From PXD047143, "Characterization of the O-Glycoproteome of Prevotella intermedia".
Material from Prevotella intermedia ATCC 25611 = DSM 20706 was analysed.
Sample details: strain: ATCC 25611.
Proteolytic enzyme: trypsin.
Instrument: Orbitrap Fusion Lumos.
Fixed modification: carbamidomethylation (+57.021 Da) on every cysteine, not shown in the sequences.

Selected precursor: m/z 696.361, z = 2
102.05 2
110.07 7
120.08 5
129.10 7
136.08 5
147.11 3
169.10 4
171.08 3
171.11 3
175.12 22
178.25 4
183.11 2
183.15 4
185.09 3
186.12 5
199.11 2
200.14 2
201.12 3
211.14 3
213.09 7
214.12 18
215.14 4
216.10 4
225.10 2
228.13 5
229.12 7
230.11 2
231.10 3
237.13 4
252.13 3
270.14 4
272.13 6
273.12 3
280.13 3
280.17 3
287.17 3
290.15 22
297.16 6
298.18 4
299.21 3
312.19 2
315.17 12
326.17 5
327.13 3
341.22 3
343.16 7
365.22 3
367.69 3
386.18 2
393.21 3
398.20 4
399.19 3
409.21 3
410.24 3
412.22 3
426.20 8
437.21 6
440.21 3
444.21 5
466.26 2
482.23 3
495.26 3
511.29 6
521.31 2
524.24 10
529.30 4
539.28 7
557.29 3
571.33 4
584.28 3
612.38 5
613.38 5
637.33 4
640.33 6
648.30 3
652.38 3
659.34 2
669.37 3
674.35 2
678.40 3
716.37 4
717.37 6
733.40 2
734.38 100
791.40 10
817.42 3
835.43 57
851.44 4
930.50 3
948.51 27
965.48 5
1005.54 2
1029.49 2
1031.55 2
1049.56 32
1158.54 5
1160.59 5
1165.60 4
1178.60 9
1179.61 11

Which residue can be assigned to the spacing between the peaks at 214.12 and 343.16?
The spacing of 129.04 matches glutamate (E), whose residue mass is 129.04.

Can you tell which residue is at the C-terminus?
Arginine (R).

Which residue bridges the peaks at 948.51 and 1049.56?
The peaks are 101.05 apart, matching threonine (T) with residue mass 101.05.

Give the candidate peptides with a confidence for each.
GGVETLTPISFN[Deamidated]R (99%)

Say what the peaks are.
175.12 (y_1); 290.15 (y_2); 437.21 (y_3); 524.24 (y_4); 637.33 (y_5); 734.38 (y_6); 367.69 (y_6^2); 835.43 (y_7); 948.51 (y_8); 1049.56 (y_9); 1178.60 (y_10); 214.12 (b_3); 343.16 (b_4); 444.21 (b_5); 557.29 (b_6); 272.13 (y_2-H2O); 273.12 (y_2-NH3); 716.37 (y_6-H2O); 817.42 (y_7-H2O); 930.50 (y_8-H2O); 1031.55 (y_9-H2O); 1160.59 (y_10-H2O); 426.20 (b_5-H2O); 539.28 (b_6-H2O); 640.33 (b_7-H2O); 186.12 (a_3); 315.17 (a_4); 529.30 (a_6); 171.11 (TP-CO internal); 183.11 (IS-H2O internal); 183.15 (PI-CO internal); 199.11 (TP internal); 201.12 (IS internal); 211.14 (PI internal); 213.09 (ET-H2O internal); 215.14 (TL internal); 229.12 (VE internal); 231.10 (ET internal); 280.17 (PIS-H2O internal); 298.18 (PIS internal); 312.19 (LTP internal); 102.05 (Imm-E); 120.08 (Imm-F); 1179.61 (y_10 13C)